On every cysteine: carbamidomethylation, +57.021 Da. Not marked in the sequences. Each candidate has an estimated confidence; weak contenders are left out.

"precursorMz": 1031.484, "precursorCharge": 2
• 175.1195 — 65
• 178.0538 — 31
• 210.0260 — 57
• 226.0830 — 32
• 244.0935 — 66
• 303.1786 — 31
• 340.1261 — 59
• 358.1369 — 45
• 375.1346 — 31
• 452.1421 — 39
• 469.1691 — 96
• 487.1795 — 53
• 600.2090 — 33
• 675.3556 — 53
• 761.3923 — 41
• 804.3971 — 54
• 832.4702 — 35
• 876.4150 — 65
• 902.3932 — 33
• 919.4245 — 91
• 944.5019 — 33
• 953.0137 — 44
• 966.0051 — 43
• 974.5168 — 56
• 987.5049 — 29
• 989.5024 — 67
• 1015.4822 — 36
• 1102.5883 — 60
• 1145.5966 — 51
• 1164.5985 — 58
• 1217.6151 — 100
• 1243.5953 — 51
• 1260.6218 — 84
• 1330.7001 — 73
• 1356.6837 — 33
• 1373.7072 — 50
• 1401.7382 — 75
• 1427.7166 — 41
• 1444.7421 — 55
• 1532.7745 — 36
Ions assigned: 175.1195 y1 +R; 303.1786 y2 +Q; 675.3556 y5 +SNK(+43.01); 804.3971 y6 +E; 919.4245 y7 +D; 1145.5966 y9 +LL; 1260.6218 y10 +D; 1373.7072 y11 +L; 1444.7421 y12 +A; 244.0935 b2 +EN; 358.1369 b3 +N; 487.1795 b4 +E; 902.3932 y7-NH3; 1015.4822 y8-NH3; 1243.5953 y10-NH3; 1356.6837 y11-NH3; 1427.7166 y12-NH3; 226.0830 b2-H2O; 340.1261 b3-H2O; 469.1691 b4-H2O; 600.2090 b5-H2O; 375.1346 int. NEM
Ranked matches:
1. ENNEMALDLLDESNK(+43.01)QR: probable, 85%
Formula: C82H136N26O34S; Theoretical neutral mass: 2060.9433 Da; Explained intensity: 55%; Bonds covered: 12 of 16; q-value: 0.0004; Species: Candidatus Nitrospira; Neutral mass: 2060.953 Da; Residues whose order the peaks leave open: E1-N2, S13-K15

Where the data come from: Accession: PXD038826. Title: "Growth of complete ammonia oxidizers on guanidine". The sample was prepared from Candidatus Nitrospira inopinata. The enzyme used for digestion was trypsin. The instrument was Q Exactive HF, and the fragmentation method was HCD.